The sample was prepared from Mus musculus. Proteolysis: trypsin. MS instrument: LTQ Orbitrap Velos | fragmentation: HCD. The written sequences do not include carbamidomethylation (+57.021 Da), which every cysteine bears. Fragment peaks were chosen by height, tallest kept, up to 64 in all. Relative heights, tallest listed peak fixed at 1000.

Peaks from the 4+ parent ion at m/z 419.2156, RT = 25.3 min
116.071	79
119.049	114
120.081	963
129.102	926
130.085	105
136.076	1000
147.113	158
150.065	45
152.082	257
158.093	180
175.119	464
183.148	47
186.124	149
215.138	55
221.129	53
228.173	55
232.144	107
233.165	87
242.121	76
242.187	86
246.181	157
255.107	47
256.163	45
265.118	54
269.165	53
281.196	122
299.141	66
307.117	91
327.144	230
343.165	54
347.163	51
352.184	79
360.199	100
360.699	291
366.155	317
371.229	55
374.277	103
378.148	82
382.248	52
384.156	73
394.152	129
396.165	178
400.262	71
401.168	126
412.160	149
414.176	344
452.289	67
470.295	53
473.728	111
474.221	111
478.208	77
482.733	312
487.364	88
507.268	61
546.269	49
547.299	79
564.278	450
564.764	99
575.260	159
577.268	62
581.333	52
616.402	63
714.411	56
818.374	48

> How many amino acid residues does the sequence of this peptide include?
Its length is 14 residues.

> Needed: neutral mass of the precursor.
1672.833 Da = 4 × (m/z − 1.00728).

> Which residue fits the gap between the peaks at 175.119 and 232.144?
Observed difference: 57.025. Matching residue: glycine (G). Residue mass: 57.021.

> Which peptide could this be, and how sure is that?
GKITFYEDRGFQGR
Confidence in the match: 0.99
Close rivals: -

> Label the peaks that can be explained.
Imm-F: 120.081
Imm-Y: 136.076
y1-NH3: 158.093
y1: 175.119
b2: 186.124
internal IT: 215.138
y2: 232.144
internal KI: 242.187
b3-H2O: 281.196
y6-NH3^2+: 352.184
y3: 360.199
y6^2+: 360.699
b4-H2O: 382.248
y8-H2O^2+: 473.728
y8-NH3^2+: 474.221
y8^2+: 482.733
y4: 507.268